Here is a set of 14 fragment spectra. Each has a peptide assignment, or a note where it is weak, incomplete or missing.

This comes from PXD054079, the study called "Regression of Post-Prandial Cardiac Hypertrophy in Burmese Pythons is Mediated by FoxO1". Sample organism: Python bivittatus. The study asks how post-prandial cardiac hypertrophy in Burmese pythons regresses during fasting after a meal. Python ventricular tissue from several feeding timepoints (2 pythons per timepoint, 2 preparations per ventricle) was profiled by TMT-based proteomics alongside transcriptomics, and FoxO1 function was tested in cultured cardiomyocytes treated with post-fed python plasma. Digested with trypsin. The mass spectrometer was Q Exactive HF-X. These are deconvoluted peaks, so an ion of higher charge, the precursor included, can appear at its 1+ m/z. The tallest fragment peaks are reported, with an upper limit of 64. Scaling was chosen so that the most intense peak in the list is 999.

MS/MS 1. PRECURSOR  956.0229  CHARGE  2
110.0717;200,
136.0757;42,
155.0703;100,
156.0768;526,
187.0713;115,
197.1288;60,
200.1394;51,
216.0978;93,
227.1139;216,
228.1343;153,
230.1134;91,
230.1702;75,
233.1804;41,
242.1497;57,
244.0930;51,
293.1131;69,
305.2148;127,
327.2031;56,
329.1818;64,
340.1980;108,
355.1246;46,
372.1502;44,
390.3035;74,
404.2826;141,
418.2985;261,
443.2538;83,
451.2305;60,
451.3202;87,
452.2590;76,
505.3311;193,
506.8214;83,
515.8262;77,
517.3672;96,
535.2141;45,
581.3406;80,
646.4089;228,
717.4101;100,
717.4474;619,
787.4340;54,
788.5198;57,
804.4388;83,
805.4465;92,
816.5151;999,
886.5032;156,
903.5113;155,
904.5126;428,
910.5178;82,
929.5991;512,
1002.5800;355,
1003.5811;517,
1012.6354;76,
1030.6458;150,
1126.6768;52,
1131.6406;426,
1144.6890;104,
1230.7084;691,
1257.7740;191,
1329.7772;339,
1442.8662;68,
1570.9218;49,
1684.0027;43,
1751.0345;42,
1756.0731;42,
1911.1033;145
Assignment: [TMTpro]-VLEAVITNLTQGGEY
Conf.: firm
Modified residues: a TMTpro tag on the N-terminus
Molecular formula: C79[13C]7H140N18[15N]2O28
Calculated monoisotopic mass: 1910.0321 Da
Precursor mass error: -0.5 ppm
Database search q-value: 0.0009
What each peak is: 816.5151: b(5)+, 717.4474: b(4)+, 929.5991: b(6)+, 646.4089: b(3)+, 1257.7740: b(9)+, 1030.6458: b(7)+, 404.2826: b(1)+, 305.2148: intact tag, 1144.6890: b(8)+, 517.3672: b(2)+, 1012.6354: b(7)-H2O+, 293.1131: y(2)-H2O+, 329.1818: internal ITN, 788.5198: a(5)+, 1126.6768: b(8)-H2O+, 244.0930: internal GGE, 535.2141: y(5)-H2O+, 372.1502: internal QGGE, 136.0757: immonium Y

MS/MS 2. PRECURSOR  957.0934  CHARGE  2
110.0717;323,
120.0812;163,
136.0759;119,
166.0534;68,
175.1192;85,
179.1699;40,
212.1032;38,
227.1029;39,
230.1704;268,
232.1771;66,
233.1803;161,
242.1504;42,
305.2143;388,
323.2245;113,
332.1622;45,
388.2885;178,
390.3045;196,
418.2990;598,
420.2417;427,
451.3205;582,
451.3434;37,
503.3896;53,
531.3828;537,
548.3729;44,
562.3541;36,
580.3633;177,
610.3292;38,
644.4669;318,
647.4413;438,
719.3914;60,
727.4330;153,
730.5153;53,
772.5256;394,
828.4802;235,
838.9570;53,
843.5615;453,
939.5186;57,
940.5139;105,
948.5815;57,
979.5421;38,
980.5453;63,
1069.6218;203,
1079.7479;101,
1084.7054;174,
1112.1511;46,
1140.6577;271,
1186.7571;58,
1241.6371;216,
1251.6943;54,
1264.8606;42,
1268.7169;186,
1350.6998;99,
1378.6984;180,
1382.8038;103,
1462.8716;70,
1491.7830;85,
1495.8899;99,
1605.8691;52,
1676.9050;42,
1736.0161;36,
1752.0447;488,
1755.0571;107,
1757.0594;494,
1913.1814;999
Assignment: [TMTpro]-LLLQAIQTFEK[TMTpro] picked at isotope +1
Conf.: firm
Modified residues: a TMTpro tag on the N-terminus and a TMTpro tag on K11
Molecular formula: C77[13C]14H152N16[15N]4O23
Calculated monoisotopic mass: 1911.1690 Da
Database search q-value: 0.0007
What each peak is: 418.2990: b(1)+, 451.3205: y(1)+, 531.3828: b(2)+, 843.5615: b(5)+, 772.5256: b(4)+, 305.2143: intact tag, 644.4669: b(3)+, 1140.6577: y(7)+, 828.4802: y(4)+, 1069.6218: y(6)+, 390.3045: a(1)+, 1268.7169: y(8)+, 580.3633: y(2)+, 1084.7054: b(7)+, 120.0812: immonium F, 727.4330: y(3)+, 940.5139: y(5)-NH3+ iso1, 939.5186: y(5)-NH3+, 1251.6943: y(8)-NH3+, 503.3896: a(2)+, 242.1504: internal LQ, 562.3541: y(2)-H2O+

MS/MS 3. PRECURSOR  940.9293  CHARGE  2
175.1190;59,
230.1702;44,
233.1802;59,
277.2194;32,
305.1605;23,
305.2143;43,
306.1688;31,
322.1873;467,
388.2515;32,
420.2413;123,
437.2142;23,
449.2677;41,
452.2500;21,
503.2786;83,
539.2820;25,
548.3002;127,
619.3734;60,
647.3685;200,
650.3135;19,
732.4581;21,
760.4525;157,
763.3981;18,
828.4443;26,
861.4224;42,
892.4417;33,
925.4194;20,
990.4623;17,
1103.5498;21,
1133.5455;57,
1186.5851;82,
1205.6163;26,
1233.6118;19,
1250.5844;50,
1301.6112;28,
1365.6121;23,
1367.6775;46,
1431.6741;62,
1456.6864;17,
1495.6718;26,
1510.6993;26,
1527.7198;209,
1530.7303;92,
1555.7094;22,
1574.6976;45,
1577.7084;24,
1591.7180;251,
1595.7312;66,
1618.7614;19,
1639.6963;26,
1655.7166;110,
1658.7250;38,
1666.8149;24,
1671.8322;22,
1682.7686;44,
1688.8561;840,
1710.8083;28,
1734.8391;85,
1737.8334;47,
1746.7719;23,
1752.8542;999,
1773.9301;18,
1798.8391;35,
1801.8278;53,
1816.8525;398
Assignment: [TMTpro]-M[Dioxidation]DMLENQVM[Oxidation]DFR
Conf.: speculative
Also possible: [TMTpro]-M[Dioxidation]DM[Oxidation]LENQVMDFR - speculative; [TMTpro]-MDM[Dioxidation]LENQVM[Oxidation]DFR - speculative
The site of the modification is ambiguous.
What each peak is, assuming the first: 322.1873: y(2)+, 175.1190: y(1)+, 305.2143: intact tag, 861.4224: y(7)-CH4SO+, 1495.6718: b(10)-CH4SO+, 305.1605: y(2)-NH3+, 437.2142: y(3)+, 1103.5498: y(9)-CH4SO+, 925.4194: y(7)+, 990.4623: y(8)-CH4SO+

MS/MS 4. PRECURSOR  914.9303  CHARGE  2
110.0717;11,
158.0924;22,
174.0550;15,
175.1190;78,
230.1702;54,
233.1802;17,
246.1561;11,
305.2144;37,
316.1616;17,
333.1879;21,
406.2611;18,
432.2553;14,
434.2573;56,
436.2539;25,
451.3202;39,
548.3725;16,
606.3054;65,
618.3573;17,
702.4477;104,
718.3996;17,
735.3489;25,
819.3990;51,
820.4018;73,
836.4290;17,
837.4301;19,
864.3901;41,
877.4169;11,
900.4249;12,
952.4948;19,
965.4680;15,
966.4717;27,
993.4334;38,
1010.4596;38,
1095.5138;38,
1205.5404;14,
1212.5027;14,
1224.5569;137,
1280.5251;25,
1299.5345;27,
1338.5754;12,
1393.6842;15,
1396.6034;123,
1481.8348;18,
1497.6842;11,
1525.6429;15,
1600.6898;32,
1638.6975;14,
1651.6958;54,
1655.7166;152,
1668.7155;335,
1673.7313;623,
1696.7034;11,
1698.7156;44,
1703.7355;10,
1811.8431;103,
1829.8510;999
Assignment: [TMTpro]-EGDEEEW[Dioxidation]SVVSAR
Conf.: tentative
What each peak is: 175.1190: y(1)+, 606.3054: b(3)+, 434.2573: b(1)+, 819.3990: y(7)-NH3+, 864.3901: b(5)+, 993.4334: b(6)+, 305.2144: intact tag, 735.3489: b(4)+, 1280.5251: b(8)-H2O+, 158.0924: y(1)-NH3+, 333.1879: y(3)+, 406.2611: a(1)+, 618.3573: y(6)+, 836.4290: y(7)+, 316.1616: y(3)-NH3+, 965.4680: y(8)+, 1205.5404: y(10)-H2O+, 432.2553: y(4)+, 1338.5754: y(11)+, 246.1561: y(2)+

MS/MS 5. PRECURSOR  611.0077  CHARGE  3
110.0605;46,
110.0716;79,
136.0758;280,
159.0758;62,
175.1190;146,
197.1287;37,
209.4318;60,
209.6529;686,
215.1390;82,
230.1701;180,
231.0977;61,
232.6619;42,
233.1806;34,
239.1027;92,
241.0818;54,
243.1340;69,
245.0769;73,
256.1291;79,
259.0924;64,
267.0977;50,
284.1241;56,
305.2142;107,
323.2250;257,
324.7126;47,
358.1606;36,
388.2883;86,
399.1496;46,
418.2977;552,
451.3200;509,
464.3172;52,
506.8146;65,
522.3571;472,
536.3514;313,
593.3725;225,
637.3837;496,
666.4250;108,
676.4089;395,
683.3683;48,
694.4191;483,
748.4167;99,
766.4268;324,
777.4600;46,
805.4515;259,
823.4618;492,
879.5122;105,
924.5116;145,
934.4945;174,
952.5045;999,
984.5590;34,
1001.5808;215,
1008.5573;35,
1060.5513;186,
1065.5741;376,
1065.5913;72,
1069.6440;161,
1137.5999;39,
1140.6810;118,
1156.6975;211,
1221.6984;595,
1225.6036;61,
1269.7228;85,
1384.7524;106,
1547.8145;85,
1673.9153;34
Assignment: none found

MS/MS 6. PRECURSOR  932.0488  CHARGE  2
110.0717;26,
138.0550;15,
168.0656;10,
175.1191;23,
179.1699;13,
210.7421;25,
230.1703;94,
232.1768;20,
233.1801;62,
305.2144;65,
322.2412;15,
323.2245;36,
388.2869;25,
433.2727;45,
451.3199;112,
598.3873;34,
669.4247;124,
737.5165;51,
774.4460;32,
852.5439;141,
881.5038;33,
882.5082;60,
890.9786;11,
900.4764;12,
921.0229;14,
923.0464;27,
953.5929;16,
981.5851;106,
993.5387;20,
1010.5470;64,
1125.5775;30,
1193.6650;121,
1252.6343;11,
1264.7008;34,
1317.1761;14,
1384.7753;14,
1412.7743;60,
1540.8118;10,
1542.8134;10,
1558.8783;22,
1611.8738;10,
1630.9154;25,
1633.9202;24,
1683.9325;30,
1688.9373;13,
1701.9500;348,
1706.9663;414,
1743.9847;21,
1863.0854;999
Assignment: [TMTpro]-K[TMTpro]DEPDAFK[TMTpro] picked at isotope +1
Conf.: firm
Modified residues: a TMTpro tag on the N-terminus, a TMTpro tag on K1 and a TMTpro tag on K8
Molecular formula: C66[13C]21H139N13[15N]6O24
Calculated monoisotopic mass: 1861.0767 Da
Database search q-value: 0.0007
What each peak is: 852.5439: b(2)+, 669.4247: y(3)+, 1193.6650: b(5)+, 451.3199: y(1)+, 981.5851: b(3)+, 305.2144: intact tag, 1010.5470: y(6)+, 882.5082: y(5)+ iso1, 737.5165: b(1)+, 598.3873: y(2)+, 1264.7008: b(6)+, 881.5038: y(5)+, 1125.5775: y(7)+, 953.5929: a(3)+

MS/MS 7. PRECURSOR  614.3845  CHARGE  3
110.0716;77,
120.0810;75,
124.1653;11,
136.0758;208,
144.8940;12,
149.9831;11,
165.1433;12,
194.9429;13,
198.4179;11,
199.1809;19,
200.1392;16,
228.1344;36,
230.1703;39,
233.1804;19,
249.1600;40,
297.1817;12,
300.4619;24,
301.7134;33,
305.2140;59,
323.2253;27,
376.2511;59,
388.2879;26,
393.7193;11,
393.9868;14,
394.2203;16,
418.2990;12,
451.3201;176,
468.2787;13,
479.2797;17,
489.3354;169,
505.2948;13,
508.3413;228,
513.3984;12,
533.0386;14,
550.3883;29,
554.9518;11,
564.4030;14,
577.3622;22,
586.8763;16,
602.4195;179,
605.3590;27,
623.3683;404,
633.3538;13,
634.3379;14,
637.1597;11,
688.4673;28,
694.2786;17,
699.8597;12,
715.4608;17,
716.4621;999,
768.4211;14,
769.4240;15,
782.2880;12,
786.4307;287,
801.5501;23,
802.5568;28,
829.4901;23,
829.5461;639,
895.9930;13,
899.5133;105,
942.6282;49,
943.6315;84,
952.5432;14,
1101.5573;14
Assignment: [TMTpro]-ALLNLIIYN[Deamidated]GK[TMTpro]
Conf.: firm
Modified residues: a TMTpro tag on the N-terminus, deamidation on N9 and a TMTpro tag on K11
Molecular formula: C74[13C]14H147N15[15N]4O22
Calculated monoisotopic mass: 1840.1319 Da
Precursor mass error: -0.1 ppm
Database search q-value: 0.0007
What each peak is: 716.4621: b(4)+, 829.5461: b(5)+, 623.3683: y(3)+, 786.4307: y(4)+, 508.3413: y(2)+, 136.0758: immonium Y, 602.4195: b(3)+, 451.3201: y(1)+, 489.3354: b(2)+, 899.5133: y(5)+, 376.2511: b(1)+, 305.2140: intact tag, 942.6282: b(6)+, 228.1344: internal LN, 688.4673: a(4)+, 605.3590: y(3)-H2O+, 801.5501: a(5)+, 200.1392: internal LN-CO, 768.4211: y(4)-H2O+, 393.7193: y(4)++

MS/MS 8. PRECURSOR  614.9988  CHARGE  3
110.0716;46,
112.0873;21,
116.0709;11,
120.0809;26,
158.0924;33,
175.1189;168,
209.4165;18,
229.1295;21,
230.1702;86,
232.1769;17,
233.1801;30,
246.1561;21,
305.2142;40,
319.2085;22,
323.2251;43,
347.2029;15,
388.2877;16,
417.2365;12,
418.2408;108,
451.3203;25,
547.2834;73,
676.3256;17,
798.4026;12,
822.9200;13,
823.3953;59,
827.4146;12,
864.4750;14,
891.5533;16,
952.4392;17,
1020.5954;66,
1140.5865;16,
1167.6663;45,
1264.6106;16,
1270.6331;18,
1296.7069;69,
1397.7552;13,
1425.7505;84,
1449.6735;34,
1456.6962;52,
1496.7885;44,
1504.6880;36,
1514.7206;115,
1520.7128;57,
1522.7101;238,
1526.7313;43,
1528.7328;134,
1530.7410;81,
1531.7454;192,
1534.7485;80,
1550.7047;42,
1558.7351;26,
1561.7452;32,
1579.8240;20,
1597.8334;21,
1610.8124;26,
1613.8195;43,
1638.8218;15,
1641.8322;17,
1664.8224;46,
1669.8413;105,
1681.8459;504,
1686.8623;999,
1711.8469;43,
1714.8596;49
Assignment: [TMTpro]-D[Dehydrated]GK[TMTpro]EFEEATAR
Conf.: good
Modified residues: a TMTpro tag on the N-terminus, dehydration on D1 and a TMTpro tag on K3
Molecular formula: C68[13C]14H129N17[15N]4O26
Calculated monoisotopic mass: 1841.9769 Da
Precursor mass error: -1.2 ppm
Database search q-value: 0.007
What each peak is: 175.1189: y(1)+, 418.2408: y(4)+, 1425.7505: b(7)+, 547.2834: y(5)+, 1296.7069: b(6)+, 1020.5954: b(4)+, 823.3953: y(7)+, 1167.6663: b(5)+, 1496.7885: b(8)+, 305.2142: intact tag, 158.0924: y(1)-NH3+, 120.0809: immonium F, 246.1561: y(2)+, 112.0873: immonium R-NH3, 229.1295: y(2)-NH3+, 1597.8334: b(9)+, 1579.8240: b(9)-H2O+, 952.4392: y(8)+, 676.3256: y(6)+, 891.5533: b(3)+, 347.2029: y(3)+, 1397.7552: a(7)+

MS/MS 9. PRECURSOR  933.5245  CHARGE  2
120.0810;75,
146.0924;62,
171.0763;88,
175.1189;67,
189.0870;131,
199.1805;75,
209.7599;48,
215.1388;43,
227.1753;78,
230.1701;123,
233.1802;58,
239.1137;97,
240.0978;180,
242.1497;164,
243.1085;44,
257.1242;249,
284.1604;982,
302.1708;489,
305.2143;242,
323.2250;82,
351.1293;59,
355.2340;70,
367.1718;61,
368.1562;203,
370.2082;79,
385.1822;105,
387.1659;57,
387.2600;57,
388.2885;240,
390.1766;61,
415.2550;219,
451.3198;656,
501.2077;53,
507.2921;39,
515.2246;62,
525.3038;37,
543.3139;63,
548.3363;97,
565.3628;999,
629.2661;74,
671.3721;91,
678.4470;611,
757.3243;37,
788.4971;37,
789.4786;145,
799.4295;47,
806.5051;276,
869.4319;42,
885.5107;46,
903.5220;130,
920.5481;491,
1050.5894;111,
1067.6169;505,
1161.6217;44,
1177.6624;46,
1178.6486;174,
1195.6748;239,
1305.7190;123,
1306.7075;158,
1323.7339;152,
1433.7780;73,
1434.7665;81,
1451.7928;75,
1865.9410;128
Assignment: STLLQQQFNQLNK[TMTpro]
Conf.: firm
Modified residues: a TMTpro tag on K13
Molecular formula: C76[13C]7H137N21[15N]2O25
Calculated monoisotopic mass: 1865.0332 Da
Precursor mass error: +0.7 ppm
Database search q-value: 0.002
What each peak is: 565.3628: y(2)+, 284.1604: b(3)-H2O+, 451.3198: y(1)+, 678.4470: y(3)+, 1067.6169: y(6)+, 920.5481: y(5)+, 302.1708: b(3)+, 806.5051: y(4)+, 257.1242: internal QQ, 305.2143: intact tag, 1195.6748: y(7)+, 415.2550: b(4)+, 1178.6486: y(7)-NH3+, 242.1497: internal LQ, 1306.7075: y(8)-NH3+, 1323.7339: y(8)+, 789.4786: y(4)-NH3+, 189.0870: b(2)+, 903.5220: y(5)-NH3+, 1050.5894: y(6)-NH3+, 385.1822: internal QQQ, 548.3363: y(2)-NH3+, 671.3721: b(6)+, 171.0763: b(2)-H2O+, 1434.7665: y(9)-NH3+, 370.2082: internal LQQ, 227.1753: internal LL, 120.0810: immonium F, 199.1805: internal LL-CO, 1451.7928: y(9)+, 355.2340: internal LLQ, 543.3139: b(5)+, 390.1766: internal QFN, 387.2600: a(4)+, 799.4295: b(7)+, 243.1085: internal NQ, 215.1388: internal TL, 525.3038: b(5)-H2O+, 788.4971: y(4)-H2O+

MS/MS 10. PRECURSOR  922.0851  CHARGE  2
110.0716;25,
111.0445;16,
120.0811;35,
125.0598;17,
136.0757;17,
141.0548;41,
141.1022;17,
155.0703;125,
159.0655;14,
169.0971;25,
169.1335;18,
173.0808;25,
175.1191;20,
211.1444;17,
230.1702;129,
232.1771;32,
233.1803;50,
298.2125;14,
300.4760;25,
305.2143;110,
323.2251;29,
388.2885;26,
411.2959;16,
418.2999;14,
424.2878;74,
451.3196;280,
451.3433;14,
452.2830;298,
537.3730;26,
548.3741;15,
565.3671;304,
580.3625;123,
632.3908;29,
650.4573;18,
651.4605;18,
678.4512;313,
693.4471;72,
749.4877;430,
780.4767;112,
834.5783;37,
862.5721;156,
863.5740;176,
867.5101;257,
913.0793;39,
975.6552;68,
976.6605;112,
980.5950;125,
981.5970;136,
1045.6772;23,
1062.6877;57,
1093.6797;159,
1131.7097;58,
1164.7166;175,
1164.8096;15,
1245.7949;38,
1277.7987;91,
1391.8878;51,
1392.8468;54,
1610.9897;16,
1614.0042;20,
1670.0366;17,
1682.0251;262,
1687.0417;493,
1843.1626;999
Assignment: [TMTpro]-FLLAIISSLEK[TMTpro] picked at isotope +1
Conf.: firm
Modified residues: a TMTpro tag on the N-terminus and a TMTpro tag on K11
Molecular formula: C75[13C]14H150N14[15N]4O22
Calculated monoisotopic mass: 1841.1523 Da
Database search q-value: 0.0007
What each peak is: 749.4877: b(4)+, 678.4512: b(3)+, 565.3671: b(2)+, 452.2830: b(1)+, 451.3196: y(1)+, 867.5101: y(5)+, 863.5740: b(5)+ iso1, 1164.7166: y(8)+, 1093.6797: y(7)+, 862.5721: b(5)+, 981.5970: y(6)+ iso1, 980.5950: y(6)+, 580.3625: y(2)+, 976.6605: b(6)+ iso1, 780.4767: y(4)+, 305.2143: intact tag, 1277.7987: y(9)+, 424.2878: a(1)+, 693.4471: y(3)+, 975.6552: b(6)+, 1131.7097: b(8)-H2O+, 1062.6877: b(7)+, 834.5783: a(5)+, 120.0811: immonium F, 537.3730: a(2)+, 651.4605: a(3)+ iso1, 650.4573: a(3)+, 411.2959: internal LLAI, 298.2125: internal LLA

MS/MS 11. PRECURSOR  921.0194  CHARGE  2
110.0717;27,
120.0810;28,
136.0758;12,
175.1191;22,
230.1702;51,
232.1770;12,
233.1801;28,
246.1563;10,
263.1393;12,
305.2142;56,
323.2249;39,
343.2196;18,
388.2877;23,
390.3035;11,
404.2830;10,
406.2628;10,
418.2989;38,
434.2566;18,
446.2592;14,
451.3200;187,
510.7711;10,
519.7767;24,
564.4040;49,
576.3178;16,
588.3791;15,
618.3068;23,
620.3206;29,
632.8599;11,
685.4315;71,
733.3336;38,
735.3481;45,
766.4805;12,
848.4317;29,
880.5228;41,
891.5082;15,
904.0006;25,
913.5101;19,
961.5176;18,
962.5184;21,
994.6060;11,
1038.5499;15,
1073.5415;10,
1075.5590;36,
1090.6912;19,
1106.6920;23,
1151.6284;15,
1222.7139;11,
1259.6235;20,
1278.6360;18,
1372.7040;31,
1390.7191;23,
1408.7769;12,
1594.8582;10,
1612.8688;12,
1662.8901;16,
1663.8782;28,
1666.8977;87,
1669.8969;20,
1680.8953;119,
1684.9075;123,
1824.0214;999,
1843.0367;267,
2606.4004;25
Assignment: [TMTpro]-EADDIINW[Oxidation]LK[TMTpro]
Conf.: good
Modified residues: a TMTpro tag on the N-terminus, oxidation on W8 and a TMTpro tag on K10
Molecular formula: C71[13C]14H135N15[15N]4O25
Calculated monoisotopic mass: 1840.0228 Da
Precursor mass error: +0.8 ppm
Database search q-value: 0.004
What each peak is: 451.3200: y(1)+, 305.2142: intact tag, 564.4040: y(2)+, 735.3481: b(4)+, 880.5228: y(4)+, 1075.5590: b(7)+, 1372.7040: b(9)-H2O+, 848.4317: b(5)+, 620.3206: b(3)+, 1390.7191: b(9)+, 1106.6920: y(6)+, 962.5184: b(6)+ iso1, 1259.6235: b(8)-H2O+, 434.2566: b(1)+, 961.5176: b(6)+, 766.4805: y(3)+, 406.2628: a(1)+

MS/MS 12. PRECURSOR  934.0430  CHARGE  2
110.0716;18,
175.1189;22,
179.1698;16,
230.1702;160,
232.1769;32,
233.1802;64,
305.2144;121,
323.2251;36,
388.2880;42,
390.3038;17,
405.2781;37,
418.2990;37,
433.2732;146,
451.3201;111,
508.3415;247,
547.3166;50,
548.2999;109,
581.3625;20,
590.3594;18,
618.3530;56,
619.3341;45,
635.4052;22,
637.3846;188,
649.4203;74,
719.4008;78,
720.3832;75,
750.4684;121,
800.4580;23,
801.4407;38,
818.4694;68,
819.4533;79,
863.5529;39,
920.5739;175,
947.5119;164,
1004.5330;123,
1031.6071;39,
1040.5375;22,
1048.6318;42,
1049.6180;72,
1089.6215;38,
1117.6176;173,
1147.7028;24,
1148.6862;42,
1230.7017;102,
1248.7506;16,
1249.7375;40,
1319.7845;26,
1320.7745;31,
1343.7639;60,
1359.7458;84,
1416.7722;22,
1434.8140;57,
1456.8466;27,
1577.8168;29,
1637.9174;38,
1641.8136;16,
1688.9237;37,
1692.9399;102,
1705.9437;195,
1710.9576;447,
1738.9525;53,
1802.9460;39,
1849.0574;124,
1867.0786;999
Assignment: [TMTpro]-QNATVQ[Deamidated]GLIEGK[TMTpro]
Conf.: good
Modified residues: a TMTpro tag on the N-terminus, deamidation on Q6 and a TMTpro tag on K12
Molecular formula: C69[13C]14H141N17[15N]4O26
Calculated monoisotopic mass: 1866.0708 Da
Precursor mass error: +0.4 ppm
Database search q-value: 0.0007
What each peak is: 1867.0786: precursor+, 508.3415: y(2)+, 637.3846: y(3)+, 920.5739: y(6)+, 1117.6176: b(8)+, 947.5119: b(6)+, 433.2732: b(1)+, 1004.5330: b(7)+, 750.4684: y(4)+, 305.2144: intact tag, 451.3201: y(1)+, 1230.7017: b(9)+, 1359.7458: b(10)+, 719.4008: b(4)+, 1049.6180: y(7)+, 818.4694: b(5)+, 1434.8140: y(11)+, 618.3530: b(3)+, 547.3166: b(2)+, 1148.6862: y(8)+, 1249.7375: y(9)+, 1031.6071: y(7)-H2O+, 863.5529: y(5)+, 801.4407: b(5)-NH3+, 1089.6215: a(8)+, 405.2781: a(1)+, 1320.7745: y(10)+, 800.4580: b(5)-H2O+, 1416.7722: b(11)+, 590.3594: a(3)+

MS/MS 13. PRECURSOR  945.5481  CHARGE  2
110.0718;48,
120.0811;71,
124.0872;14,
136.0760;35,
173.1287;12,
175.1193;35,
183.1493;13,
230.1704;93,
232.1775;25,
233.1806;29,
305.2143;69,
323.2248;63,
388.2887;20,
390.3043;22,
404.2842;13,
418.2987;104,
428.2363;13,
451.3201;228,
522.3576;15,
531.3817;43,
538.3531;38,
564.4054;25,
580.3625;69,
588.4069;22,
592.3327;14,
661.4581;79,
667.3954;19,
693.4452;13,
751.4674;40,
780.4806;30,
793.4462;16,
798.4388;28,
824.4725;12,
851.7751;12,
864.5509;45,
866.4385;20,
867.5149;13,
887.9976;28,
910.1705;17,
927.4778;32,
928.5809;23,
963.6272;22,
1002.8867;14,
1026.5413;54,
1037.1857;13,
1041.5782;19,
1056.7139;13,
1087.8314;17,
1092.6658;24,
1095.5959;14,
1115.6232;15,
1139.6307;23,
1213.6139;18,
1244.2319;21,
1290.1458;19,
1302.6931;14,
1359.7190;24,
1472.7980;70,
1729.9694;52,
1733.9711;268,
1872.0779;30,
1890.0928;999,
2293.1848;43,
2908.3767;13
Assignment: [TMTpro]-ILGYIVEMQ[Deamidated]SK[TMTpro]
Conf.: firm
Modified residues: a TMTpro tag on the N-terminus, deamidation on Q9 and a TMTpro tag on K11
Molecular formula: C74[13C]14H146N14[15N]4O24S
Calculated monoisotopic mass: 1889.0829 Da
Precursor mass error: -0.7 ppm
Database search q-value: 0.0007
What each peak is: 1890.0928: precursor+, 451.3201: y(1)+, 418.2987: b(1)+, 1472.7980: y(10)+, 305.2143: intact tag, 1026.5413: y(6)+, 864.5509: b(5)+, 531.3817: b(2)+, 751.4674: b(4)+, 538.3531: y(2)+, 136.0760: immonium Y, 927.4778: y(5)+, 798.4388: y(4)+, 1359.7190: y(9)+, 1092.6658: b(7)+, 1139.6307: y(7)+, 963.6272: b(6)+, 390.3043: a(1)+, 588.4069: b(3)+, 667.3954: y(3)+, 1302.6931: y(8)+

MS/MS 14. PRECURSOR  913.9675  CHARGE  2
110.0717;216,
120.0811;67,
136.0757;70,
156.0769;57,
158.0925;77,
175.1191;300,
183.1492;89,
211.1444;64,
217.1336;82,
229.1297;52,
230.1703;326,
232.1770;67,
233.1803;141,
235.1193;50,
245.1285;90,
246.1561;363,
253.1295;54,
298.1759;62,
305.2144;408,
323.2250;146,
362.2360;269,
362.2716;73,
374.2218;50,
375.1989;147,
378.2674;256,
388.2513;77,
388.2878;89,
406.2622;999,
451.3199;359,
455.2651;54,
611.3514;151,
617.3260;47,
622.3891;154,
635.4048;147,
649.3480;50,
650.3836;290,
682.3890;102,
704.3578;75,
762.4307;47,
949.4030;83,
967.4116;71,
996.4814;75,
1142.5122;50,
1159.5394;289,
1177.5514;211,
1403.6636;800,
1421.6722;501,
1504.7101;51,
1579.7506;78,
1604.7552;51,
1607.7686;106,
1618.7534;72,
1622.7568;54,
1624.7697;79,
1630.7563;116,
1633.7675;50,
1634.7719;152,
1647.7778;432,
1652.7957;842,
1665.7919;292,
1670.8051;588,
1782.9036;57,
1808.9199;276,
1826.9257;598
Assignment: [TMTpro]-TPFP[Oxidation]LSC[Carbamidomethyl]SLEEAR
Conf.: speculative
What each peak is: 406.2622: b(1)+, 1403.6636: y(12)-H2O+, 1826.9257: precursor+, 1421.6722: y(12)+, 305.2144: intact tag, 246.1561: y(2)+, 175.1191: y(1)+, 650.3836: b(3)+, 1159.5394: y(10)-H2O+, 378.2674: a(1)+, 1177.5514: y(10)+, 622.3891: a(3)+, 375.1989: y(3)+, 245.1285: internal PF, 217.1336: internal PF-CO, 158.0925: y(1)-NH3+, 704.3578: y(6)+, 120.0811: immonium F, 229.1297: y(2)-NH3+, 617.3260: y(5)+